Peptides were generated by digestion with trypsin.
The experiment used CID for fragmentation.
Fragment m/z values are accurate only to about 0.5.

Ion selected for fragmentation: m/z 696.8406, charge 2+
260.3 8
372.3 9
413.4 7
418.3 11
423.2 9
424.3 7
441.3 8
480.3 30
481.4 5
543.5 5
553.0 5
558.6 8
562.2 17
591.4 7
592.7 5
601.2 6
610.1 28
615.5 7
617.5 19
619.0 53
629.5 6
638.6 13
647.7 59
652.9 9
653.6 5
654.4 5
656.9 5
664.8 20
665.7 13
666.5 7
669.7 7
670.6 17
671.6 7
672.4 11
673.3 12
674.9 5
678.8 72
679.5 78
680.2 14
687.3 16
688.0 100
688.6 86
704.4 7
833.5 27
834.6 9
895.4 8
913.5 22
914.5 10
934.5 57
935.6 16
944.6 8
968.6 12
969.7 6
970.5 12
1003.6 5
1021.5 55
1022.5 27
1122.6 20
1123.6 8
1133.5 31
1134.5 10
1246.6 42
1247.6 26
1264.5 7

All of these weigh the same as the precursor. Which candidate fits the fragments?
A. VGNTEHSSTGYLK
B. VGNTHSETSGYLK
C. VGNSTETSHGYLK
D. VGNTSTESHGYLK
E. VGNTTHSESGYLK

D (VGNTSTESHGYLK). Matched ions (b and y): 14 for A, 14 for B, 14 for C, 17 for D and 15 for E.

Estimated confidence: confident, 99%
Peak identities:
* 260.3 = y2
* 372.3 = b4
* 423.2 = y3
* 441.3 = b5-H2O
* 480.3 = y4
* 481.4 = y4 13C
* 553.0 = y10-H2O++
* 617.5 = y5
* 619.0 = y11++
* 647.7 = y12++
* 672.4 = b7-NH3
* 687.3 = y6-NH3
* 688.0 = p-H2O++
* 704.4 = y6
* 833.5 = y7
* 834.6 = y7 13C
* 895.4 = b9-H2O
* 913.5 = b9
* 914.5 = b9 13C
* 934.5 = y8
* 935.6 = y8 13C
* 970.5 = b10
* 1003.6 = y9-H2O
* 1021.5 = y9
* 1022.5 = y9 13C
* 1122.6 = y10
* 1123.6 = y10 13C
* 1133.5 = b11
* 1134.5 = b11 13C
* 1246.6 = b12
* 1247.6 = b12 13C